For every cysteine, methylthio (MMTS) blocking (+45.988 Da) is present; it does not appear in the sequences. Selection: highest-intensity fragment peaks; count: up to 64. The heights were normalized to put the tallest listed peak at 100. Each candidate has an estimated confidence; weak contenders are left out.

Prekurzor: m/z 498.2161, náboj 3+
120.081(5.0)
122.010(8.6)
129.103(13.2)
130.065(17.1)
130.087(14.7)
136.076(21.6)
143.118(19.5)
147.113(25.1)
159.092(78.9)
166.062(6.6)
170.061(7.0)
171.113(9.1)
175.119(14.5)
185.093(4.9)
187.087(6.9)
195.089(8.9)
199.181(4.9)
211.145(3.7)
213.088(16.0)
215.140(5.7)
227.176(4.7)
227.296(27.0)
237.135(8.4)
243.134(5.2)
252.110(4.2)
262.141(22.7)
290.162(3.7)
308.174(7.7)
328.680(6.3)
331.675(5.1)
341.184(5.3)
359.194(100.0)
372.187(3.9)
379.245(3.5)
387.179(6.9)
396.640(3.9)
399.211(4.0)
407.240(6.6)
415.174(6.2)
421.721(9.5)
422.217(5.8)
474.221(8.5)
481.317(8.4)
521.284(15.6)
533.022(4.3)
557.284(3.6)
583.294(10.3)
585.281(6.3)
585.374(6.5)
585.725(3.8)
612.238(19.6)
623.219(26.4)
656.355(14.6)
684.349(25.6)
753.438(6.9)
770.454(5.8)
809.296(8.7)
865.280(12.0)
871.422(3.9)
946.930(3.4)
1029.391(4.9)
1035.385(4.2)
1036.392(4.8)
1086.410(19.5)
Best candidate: VAVHGGYWCDPDK
Reliability: 0.99
Mods: only the fixed ones | Elemental formula: C66H93N17O19S2 | Monoisotopic mass: 1491.6275 Da | Precursor error: -0.7 ppm | Explained intensity: 68% | Backbone bonds with an ion: 11 of 12 | Precursor neutral mass: 1491.626 Da
Assignments: {"y1 +K": 147.113, "y2 +D": 262.141, "y3 +P": 359.194, "y4 +D": 474.221, "y5 +C": 623.219, "y6 +W": 809.296, "y8 +GY": 1029.391, "y9 +G": 1086.410, "y10^2 +H": 612.238, "b2 +VA": 171.113, "b4 +VH": 407.240, "b6 +GG": 521.284, "b7 +Y": 684.349, "y1-H2O": 129.103, "y1-NH3": 130.087, "y3-H2O": 341.184, "y6-NH3^2": 396.640, "a2": 143.118, "a4": 379.245, "a7": 656.355, "int DP-CO": 185.093, "int HG": 195.089, "int DP": 213.088, "int VH": 237.135, "int HGG": 252.110, "int AVH": 308.174, "int HGGY": 415.174, "immonium Y": 136.076, "immonium W": 159.092}

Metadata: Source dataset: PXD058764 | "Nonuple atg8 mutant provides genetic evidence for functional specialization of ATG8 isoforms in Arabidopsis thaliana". Sampled organism(s): Arabidopsis thaliana. Seedlings in ½ MS or nitrogen-free ½ MS overnight, 50 µM biotin 1 h; streptavidin pull-down, on-bead trypsin digestion; nanoLC C18 120 min gradient, Orbitrap Exploris 480 DDA with FAIMS (CV −45/−60/−75 V). The enzyme used for digestion was trypsin. Instrument used: Orbitrap Exploris 480. Fragmentation used: HCD.